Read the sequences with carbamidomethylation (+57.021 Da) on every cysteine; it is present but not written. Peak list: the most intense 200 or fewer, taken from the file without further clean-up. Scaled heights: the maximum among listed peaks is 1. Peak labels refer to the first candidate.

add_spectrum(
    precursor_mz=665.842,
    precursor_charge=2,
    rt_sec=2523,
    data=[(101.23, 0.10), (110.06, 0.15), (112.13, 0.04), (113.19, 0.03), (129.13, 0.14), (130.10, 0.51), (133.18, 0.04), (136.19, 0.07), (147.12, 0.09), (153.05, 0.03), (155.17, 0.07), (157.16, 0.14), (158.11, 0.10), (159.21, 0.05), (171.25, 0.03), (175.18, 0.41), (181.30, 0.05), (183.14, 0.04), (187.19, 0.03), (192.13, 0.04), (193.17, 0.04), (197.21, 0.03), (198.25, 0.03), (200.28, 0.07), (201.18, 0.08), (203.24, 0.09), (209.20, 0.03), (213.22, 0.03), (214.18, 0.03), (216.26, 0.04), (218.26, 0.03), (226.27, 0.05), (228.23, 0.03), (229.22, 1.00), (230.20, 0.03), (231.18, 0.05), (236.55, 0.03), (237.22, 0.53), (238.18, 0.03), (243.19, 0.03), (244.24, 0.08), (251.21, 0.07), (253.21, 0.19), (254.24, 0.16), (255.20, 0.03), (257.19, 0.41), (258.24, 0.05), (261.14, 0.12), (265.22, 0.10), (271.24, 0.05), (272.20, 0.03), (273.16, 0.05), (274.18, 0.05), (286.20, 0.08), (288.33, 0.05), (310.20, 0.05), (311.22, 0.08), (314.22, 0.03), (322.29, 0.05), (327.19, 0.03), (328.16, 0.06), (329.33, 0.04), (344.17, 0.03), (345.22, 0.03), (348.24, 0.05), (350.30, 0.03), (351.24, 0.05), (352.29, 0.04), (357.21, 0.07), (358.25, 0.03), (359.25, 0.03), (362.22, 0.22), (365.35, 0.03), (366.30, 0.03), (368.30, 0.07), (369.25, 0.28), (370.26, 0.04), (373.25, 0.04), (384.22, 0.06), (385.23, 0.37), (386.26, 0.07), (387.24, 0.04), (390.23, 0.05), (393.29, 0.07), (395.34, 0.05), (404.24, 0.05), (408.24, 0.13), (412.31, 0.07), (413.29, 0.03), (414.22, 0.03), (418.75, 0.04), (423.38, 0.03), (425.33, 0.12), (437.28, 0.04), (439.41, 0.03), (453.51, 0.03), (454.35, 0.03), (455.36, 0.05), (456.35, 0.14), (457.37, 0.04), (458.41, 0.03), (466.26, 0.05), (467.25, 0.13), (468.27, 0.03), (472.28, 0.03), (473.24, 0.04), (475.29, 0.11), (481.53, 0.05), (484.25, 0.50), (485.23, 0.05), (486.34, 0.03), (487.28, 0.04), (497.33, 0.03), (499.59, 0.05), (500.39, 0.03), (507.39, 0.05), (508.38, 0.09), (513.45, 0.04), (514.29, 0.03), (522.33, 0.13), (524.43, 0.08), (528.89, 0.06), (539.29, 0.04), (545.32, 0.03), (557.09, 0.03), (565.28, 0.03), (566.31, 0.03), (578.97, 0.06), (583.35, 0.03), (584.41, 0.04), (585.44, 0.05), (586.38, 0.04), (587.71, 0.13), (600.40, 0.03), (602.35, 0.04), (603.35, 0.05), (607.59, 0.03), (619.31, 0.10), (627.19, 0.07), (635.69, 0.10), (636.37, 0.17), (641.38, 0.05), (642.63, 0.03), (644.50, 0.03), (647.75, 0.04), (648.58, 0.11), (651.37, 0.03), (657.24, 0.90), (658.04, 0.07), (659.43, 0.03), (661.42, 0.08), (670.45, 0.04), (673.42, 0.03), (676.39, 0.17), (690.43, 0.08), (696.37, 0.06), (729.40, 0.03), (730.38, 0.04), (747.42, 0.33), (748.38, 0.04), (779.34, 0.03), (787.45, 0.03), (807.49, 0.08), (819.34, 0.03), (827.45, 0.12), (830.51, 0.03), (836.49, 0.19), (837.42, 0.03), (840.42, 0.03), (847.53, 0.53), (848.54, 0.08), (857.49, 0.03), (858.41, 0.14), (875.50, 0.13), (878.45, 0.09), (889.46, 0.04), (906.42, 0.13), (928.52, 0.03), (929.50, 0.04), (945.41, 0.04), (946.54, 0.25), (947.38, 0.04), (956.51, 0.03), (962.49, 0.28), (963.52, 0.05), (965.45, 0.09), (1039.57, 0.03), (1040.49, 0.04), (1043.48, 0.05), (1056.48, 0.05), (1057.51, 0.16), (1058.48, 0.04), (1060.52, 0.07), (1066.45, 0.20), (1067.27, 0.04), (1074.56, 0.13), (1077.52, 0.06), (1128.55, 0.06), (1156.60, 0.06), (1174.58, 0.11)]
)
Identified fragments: p-H2O^2+ = 657.24, y6 = 847.53, b2-NH3 = 237.22, b4 = 484.25, y1 = 175.18, y7 = 962.49, b3 = 369.25, b2 = 254.24, imm H = 110.06, y1-H2O = 157.16, a1 = 129.13, a4 = 456.35, y3-NH3 = 408.24, b8^2+ = 522.33, b7 = 906.42, b4-NH3 = 467.25, y3 = 425.33, y9 = 1174.58, a7 = 878.45, y4 = 524.43, b6 = 807.49, y6 isotope = 848.54, y5 = 661.42, y2-NH3 = 271.24, b4 isotope = 485.23, y2 = 288.33, b3-H2O = 351.24, y4-NH3 = 507.39, y7 isotope = 963.52, b4-H2O = 466.26, b8 = 1043.48, b7-NH3 = 889.46, b5 = 670.45, b3 isotope = 370.26, b4-NH3 isotope = 468.27
Best match: RPDDWHVHLR
Estimated confidence: 99%
Monoisotopic mass: 1329.6691 Da
Intensity explained: 33%
Backbone bonds with an ion: 9 of 9
Residues whose order the peaks leave open: none

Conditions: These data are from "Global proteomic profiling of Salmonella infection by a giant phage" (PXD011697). The analysed material came from Salmonella phage SPN3US. Recorded for this sample: material: cells; medium: M9CA medium with glucose. For digestion, trypsin was used. The data come from Orbitrap Fusion Lumos. Expect fragment mass errors of up to 0.5 m/z.